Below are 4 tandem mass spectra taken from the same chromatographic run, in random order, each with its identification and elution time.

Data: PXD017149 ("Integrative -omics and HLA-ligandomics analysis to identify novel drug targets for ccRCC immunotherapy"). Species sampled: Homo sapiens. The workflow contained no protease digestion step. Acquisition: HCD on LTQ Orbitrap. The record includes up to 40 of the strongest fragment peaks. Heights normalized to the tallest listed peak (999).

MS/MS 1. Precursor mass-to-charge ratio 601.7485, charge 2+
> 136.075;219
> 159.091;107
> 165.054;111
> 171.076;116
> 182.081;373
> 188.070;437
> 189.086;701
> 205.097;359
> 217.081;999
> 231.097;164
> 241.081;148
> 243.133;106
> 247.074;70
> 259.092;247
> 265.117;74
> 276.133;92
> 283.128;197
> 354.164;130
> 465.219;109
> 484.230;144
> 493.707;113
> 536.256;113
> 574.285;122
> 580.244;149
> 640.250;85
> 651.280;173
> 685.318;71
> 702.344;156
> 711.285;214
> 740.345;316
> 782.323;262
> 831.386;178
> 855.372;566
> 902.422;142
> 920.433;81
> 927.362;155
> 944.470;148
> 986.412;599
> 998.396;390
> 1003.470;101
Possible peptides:
#1 SEMDGAQHAAW (prob. 0.99)
Fragment matches: imm. W (159.09), a2 (189.09), y1 (205.10), b2 (217.08), int. MD (247.07), y2 (276.13), y4 (484.23), y9²⁺ (493.71), y7 (740.35), y8 (855.37), b9 (927.36), y9 (986.41), b10 (998.40)
Recorded at 36.3 min

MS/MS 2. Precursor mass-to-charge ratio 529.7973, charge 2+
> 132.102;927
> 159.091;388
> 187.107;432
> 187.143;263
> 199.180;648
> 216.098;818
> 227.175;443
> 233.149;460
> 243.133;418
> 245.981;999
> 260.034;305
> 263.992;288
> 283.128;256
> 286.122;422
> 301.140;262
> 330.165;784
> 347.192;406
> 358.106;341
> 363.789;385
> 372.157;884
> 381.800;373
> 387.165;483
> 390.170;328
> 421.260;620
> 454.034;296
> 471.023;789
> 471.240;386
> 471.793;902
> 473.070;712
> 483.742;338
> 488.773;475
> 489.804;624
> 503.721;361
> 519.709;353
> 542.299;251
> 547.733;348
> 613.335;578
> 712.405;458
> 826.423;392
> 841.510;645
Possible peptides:
#1 LLWEAVSQL (prob. 0.99)
Fragment matches: y1 (132.10), imm. W (159.09), a2 (199.18), b2 (227.18), y2-NH3 (243.13), y3-NH3 (330.17), y3 (347.19), int. WEA (387.17), b4 (542.30), b5 (613.34), b6 (712.41)
Recorded at 84.1 min

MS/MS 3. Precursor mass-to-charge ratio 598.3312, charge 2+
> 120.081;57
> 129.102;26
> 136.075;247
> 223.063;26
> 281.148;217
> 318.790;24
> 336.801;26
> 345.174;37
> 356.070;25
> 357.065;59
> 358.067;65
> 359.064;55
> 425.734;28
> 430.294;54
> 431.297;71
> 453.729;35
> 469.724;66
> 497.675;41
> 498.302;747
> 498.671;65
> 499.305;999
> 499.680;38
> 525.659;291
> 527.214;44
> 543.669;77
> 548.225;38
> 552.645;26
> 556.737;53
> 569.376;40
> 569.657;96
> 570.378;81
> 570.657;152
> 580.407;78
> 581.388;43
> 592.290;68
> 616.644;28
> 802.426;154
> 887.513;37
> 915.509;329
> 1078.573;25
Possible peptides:
#1 KQMGFPLIYV (prob. 0.99)
Fragment matches: imm. F (120.08), imm. Y (136.08), y2 (281.15), b6²⁺ (345.17), b5 (592.29), b7 (802.43), a8 (887.51), b8 (915.51), b9 (1078.57)
Recorded at 74.4 min

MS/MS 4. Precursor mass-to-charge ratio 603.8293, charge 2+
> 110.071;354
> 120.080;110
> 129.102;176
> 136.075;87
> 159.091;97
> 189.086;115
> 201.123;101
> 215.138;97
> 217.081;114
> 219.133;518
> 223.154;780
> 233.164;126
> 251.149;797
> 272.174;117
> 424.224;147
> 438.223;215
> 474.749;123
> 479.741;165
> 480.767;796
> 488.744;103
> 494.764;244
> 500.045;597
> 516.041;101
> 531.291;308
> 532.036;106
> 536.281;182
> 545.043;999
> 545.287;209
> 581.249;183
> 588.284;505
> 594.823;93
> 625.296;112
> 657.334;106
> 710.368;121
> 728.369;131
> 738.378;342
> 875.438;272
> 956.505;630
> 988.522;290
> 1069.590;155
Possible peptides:
#1 HIYDKAFITV (prob. 0.99)
Fragment matches: imm. H (110.07), imm. F (120.08), imm. Y (136.08), y2-H2O (201.12), int. IT (215.14), y2 (219.13), a2 (223.15), b2 (251.15), b7²⁺ (438.22), b8²⁺ (494.76), b9-H2O²⁺ (536.28), b9²⁺ (545.29), p-H2O²⁺ (594.82), b5 (657.33), b6 (728.37), b7 (875.44), y8 (956.51), b8 (988.52), y9 (1069.59)
Recorded at 52.8 min